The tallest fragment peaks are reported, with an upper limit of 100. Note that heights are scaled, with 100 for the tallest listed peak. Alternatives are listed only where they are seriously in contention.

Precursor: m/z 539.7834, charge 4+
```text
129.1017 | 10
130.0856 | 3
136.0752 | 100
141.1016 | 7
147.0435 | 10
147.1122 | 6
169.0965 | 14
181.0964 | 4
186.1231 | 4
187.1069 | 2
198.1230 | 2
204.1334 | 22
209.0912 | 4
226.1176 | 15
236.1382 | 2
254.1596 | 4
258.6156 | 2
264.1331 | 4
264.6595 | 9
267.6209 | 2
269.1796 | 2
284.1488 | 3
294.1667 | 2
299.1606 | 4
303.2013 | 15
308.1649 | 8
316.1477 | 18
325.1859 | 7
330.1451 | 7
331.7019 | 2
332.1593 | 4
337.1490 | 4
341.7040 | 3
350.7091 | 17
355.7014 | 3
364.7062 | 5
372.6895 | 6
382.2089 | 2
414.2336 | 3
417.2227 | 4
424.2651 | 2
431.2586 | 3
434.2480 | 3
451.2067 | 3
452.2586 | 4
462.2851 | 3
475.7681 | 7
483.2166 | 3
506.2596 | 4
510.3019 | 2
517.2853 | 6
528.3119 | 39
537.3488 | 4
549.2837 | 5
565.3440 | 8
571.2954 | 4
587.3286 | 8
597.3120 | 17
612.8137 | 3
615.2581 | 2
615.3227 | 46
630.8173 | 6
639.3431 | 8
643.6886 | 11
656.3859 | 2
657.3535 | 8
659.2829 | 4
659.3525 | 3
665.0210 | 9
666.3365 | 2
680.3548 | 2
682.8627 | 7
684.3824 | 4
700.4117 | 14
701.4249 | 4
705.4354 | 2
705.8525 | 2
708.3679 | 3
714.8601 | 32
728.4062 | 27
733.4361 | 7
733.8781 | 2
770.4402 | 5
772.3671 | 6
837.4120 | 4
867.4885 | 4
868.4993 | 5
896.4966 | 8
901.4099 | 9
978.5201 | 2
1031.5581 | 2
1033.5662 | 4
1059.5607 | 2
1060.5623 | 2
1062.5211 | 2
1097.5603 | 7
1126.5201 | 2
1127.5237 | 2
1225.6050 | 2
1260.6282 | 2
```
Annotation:
129.1017 y1-H2O
130.0856 y1-NH3
136.0752 imm. Y
141.1016 internal-PA-CO
147.1122 y1
169.0965 internal-PA
181.0964 internal-T(-18.01)P
186.1231 y2-H2O
187.1069 y2-NH3
198.1230 internal-PQ-CO
204.1334 y2
226.1176 internal-PQ
254.1596 internal-PR
264.6595 y5++
299.1606 b5-H2O++
303.2013 y3
308.1649 b5++
325.1859 internal-PQV
332.1593 internal-PAY
355.7014 b6-H2O++
364.7062 b6++
382.2089 internal-PQVG
414.2336 y4-NH3
417.2227 b3
431.2586 y4
434.2480 y8++
452.2586 internal-PRPT
475.7681 y9++
517.2853 y10-CH4SO++
528.3119 y5
549.2837 y10++
565.3440 internal-PRPTL
587.3286 a5
597.3120 b5-H2O
615.3227 b5
630.8173 y11++
639.3431 y6-H2O
657.3535 y6
659.2829 internal-PAYM(+15.99)T(-18.01)P
665.0210 y18+++
666.3365 y12++
682.8627 y13-CH4SO++
700.4117 a6
705.8525 y13-H2O++
714.8601 y13++
728.4062 b6
770.4402 y7
867.4885 y8
868.4993 a8
896.4966 b8
1031.5581 a9
1033.5662 y10-CH4SO
1059.5607 b9
1060.5623 b9 isotope
1097.5603 y10
1260.6282 y11
Plausible peptides:
#1 YPRPTLPAYM(+15.99)T(-18.01)PIEPQVGK: probable
Formula: C100H154N24O27S
Monoisotopic mass: 2155.1136 Da
Cleavages seen: 16 of 18
Protein match: Ammonia-monooxygenase subunit A (amoA, F4N9Y5)
Position in protein: 156-174
Observed mass: 2155.104 Da
Residues whose order the peaks leave open: P2-R3, P4-T5

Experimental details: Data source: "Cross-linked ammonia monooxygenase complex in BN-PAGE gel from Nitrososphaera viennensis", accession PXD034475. The biological source of the sample is Nitrososphaera viennensis EN76. Sample conditions: strain: EN76; material: membrane protein complex (ammonia monooxygenase band); treatment: DSSO cross-linking; medium: freshwater medium with ammonium chloride and pyruvate, continuous culture; extract: DDM membrane extract, BN-PAGE band 7. The digesting enzyme was trypsin. Recorded with HCD fragmentation (instrument: Q Exactive HF).